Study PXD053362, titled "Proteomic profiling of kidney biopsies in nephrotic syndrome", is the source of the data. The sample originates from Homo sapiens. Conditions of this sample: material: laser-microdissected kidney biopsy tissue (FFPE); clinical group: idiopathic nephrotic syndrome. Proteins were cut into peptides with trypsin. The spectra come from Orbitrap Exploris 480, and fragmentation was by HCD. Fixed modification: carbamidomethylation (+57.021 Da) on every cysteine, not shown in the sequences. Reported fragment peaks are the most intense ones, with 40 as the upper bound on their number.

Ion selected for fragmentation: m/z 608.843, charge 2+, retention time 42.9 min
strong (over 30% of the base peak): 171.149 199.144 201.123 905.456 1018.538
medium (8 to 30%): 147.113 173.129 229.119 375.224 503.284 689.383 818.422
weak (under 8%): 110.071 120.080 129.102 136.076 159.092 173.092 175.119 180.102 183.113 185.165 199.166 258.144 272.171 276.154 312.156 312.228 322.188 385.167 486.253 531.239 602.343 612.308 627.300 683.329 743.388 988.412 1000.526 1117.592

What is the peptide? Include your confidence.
{"VVLSESVQVEK": "near certain, 99%"}

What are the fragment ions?
147.11	y1+ +K
276.15	y2+ +E
375.22	y3+ +V
503.28	y4+ +Q
602.34	y5+ +V
689.38	y6+ +S
818.42	y7+ +E
905.46	y8+ +S
1018.54	y9+ +L
1117.59	y10+ +V
199.14	b2+ +VV
312.23	b3+ +L
129.10	y1-H2O+
258.14	y2-H2O+
486.25	y4-NH3+
1000.53	y9-H2O+
171.15	a2+
173.13	int. LS-CO
183.11	int. LS-H2O
201.12	int. LS
229.12	int. VE

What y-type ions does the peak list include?
y1, y2, y3, y4, y5, y6, y7, y8, y9 and y10.

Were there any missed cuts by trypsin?
Zero missed sites.

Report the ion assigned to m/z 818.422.
The peak at m/z 818.422 is assigned to y7+, which represents the last 7 residues (ESVQVEK), charge 1+.

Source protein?
Periplakin (PPL, O60437), residues 1499 to 1509.